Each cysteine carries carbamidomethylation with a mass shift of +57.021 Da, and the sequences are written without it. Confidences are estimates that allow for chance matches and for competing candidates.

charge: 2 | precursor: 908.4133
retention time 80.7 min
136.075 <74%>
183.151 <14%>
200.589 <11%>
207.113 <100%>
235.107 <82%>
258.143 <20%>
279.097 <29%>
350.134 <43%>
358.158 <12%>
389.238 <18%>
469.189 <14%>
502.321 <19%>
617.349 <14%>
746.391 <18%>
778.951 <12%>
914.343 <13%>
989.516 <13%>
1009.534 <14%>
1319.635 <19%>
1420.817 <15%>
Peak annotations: y3 389.238, y4 502.321, y5 617.349, y6 746.391, b2 235.107, b3 350.134, y2-18 258.143, a2 207.113, int. YD 279.097, int. IED 358.158, imm Y 136.075
Best hit: AYDFSDEEIEDLLEK (prob. 0.99)
Molecular formula: C80H118N16O32; Intensity explained: 78%; Backbone bonds with an ion: 6 of 14; Species: Streptococcus pneumoniae; Measured neutral mass: 1814.812 Da; Residues the ladder does not order: A1-Y2, F4-I9, L13-K15

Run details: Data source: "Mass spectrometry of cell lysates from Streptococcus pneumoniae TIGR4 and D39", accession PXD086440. Organisms in this study: Streptococcus pneumoniae TIGR4 and Streptococcus pneumoniae D39. Sample details: strain: D39; genotype: wild type; material: cell lysate; extract: size-exclusion fractions 4-5, >10 kDa, SDS-PAGE band. Digest: trypsin. The instrument was Q Exactive HF.